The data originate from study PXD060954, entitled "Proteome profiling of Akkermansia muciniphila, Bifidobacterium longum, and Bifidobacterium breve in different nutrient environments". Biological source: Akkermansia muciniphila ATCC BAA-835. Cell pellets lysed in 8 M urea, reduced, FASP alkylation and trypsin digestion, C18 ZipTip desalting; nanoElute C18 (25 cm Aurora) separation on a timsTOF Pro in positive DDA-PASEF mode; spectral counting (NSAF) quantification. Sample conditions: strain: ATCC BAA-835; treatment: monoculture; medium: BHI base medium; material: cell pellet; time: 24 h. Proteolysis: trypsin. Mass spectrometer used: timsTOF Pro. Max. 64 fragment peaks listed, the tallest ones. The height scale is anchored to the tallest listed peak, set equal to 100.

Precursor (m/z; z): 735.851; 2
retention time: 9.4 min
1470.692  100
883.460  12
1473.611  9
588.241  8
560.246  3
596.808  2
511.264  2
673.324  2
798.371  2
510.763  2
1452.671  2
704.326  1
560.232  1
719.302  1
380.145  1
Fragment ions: 673.32 is y6, 883.46 is y8, 510.76 is y9++, 596.81 is y11++, 380.15 is b3, 588.24 is b5, 798.37 is b7, 560.25 is a5, 1470.69 is p, 511.26 is y9++ M+1
Candidate: YDTAHPLPADSQR
Probability: 90%
Molecular formula: C63H95N19O22; Monoisotopic mass: 1469.6899 Da; Share of listed intensity explained: 90%; Bonds covered: 5 of 12; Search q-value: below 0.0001; From protein: Aldo/keto reductase (Amuc_1807, B2UN14); Organism: Akkermansia muciniphila; Observed mass: 1469.687 Da